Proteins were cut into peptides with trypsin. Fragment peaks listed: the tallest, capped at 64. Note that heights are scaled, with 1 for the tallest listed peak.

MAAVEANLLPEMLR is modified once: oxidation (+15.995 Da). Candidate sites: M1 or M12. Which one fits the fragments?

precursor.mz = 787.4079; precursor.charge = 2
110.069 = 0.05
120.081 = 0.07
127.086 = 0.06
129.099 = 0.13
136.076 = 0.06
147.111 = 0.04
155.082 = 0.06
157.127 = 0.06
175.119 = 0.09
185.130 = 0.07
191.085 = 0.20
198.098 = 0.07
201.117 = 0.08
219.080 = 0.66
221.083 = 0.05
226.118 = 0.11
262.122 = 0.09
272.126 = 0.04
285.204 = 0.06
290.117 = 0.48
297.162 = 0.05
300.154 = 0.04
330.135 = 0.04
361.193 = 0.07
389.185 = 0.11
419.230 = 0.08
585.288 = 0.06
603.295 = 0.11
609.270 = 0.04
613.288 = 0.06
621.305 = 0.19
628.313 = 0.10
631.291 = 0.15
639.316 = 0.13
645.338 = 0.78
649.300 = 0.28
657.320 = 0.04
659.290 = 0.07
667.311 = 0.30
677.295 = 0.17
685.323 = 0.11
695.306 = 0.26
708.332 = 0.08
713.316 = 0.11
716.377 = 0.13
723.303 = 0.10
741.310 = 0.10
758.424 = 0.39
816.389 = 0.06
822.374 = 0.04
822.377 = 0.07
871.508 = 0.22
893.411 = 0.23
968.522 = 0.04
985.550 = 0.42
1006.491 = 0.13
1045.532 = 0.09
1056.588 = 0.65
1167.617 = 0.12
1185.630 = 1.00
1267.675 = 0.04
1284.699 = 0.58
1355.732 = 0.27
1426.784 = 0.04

The modification must be on M1, not on M12, to fit b2 at 219.080, y5 at 645.338 and y10 at 1185.630. The site turns out to be M1: M(+15.99)AAVEANLLPEMLR.

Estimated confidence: 0.99
Peaks accounted for: {"y1": 175.12, "y5": 645.34, "y6": 758.42, "y7": 871.51, "y8": 985.55, "y9": 1056.59, "y10": 1185.63, "y11": 1284.70, "y12": 1355.73, "y13": 1426.78, "b2": 219.08, "b3": 290.12, "b4": 389.19, "b8": 816.39, "y5-NH3": 628.31, "y8-NH3": 968.52, "y10-H2O": 1167.62, "y11-NH3": 1267.68, "b2-CH4SO": 155.08, "b3-CH4SO": 226.12, "a2": 191.09, "a3": 262.12, "a4": 361.19, "int AVE": 300.15}